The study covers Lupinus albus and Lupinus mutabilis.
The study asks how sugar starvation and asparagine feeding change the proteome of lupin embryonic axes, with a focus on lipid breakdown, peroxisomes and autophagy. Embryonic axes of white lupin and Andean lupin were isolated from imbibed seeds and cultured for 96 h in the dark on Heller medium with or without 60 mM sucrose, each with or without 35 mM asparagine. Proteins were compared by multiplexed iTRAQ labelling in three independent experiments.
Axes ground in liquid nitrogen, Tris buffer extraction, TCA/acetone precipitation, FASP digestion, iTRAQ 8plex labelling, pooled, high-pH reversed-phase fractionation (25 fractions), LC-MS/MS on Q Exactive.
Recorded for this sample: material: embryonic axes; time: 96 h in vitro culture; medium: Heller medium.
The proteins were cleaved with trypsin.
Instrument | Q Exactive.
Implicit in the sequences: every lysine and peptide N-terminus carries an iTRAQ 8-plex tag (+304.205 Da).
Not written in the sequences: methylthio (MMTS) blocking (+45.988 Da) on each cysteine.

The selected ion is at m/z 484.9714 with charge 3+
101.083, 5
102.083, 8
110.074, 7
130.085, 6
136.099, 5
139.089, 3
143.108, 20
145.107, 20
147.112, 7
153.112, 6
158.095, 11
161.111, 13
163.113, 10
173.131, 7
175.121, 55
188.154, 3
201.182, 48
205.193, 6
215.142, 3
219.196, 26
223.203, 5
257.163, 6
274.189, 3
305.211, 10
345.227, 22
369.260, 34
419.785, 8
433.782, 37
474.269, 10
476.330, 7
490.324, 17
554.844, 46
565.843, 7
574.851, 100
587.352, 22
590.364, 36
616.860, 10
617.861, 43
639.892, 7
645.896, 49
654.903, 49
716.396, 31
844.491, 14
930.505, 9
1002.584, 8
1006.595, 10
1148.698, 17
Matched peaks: y1 +R 175.121, y2 +V 274.189, y3 +A 345.227, y4 +E 474.269, y5 +L 587.352, y6 +E 716.396, b1(2+) +K 369.260, b2(2+) +E 433.782, b3(2+) +L 490.324, b4(2+) +E 554.844, b5(2+) +A 590.364, b6(2+) +V 639.892, y1-NH3 158.095, y2-NH3 257.163, intact tag 305.211
Shortlist:
1. KELEAVR: very strong, 99%
Formula: C50[13C]14H113N17[15N]2O18
Calculated mass: 1451.8921 Da
Error: +0.2 ppm
Explained intensity: 39%
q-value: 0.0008
Measured neutral mass: 1451.892 Da
Order not fixed by the main ion series: none